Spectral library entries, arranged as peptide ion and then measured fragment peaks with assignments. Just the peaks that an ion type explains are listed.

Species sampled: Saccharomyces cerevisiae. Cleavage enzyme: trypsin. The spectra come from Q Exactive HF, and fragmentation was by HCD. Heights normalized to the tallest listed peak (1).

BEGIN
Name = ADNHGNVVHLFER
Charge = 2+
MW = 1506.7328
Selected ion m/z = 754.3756
       m/z  intensità assegnazione
   110.072      1.000      imm H
   112.087      0.052  imm R-NH3
   120.081      0.085      imm F
   158.093      0.073     y1-NH3
   175.119      0.454         y1
   195.088      0.055    int. HG
   223.157      0.053 int. HL-CO
   224.115      0.072 int. NH-CO
   251.150      0.094    int. HL
   252.109      0.097    int. NH
   271.141      0.050   int. GNV
   283.102      0.055     b3-H2O
   304.163      0.069         y2
   350.219      0.056   int. VHL
   410.177      0.188         a4
   434.206      0.046     y3-NH3
   438.176      0.057         b4
   451.232      0.143         y3
   495.196      0.065         b5
   564.316      0.126         y4
   592.211      0.063     b6-NH3
   609.235      0.101         b6
   684.344      0.051     y5-NH3
   701.377      0.304         y5
   708.304      0.078         b7
   800.445      0.213         y6
   807.374      0.049         b8
   899.519      0.113         y7
   996.531      0.046     y8-NH3
  1013.561      0.133         y8
  1070.577      0.386         y9
END
Confidence: 99%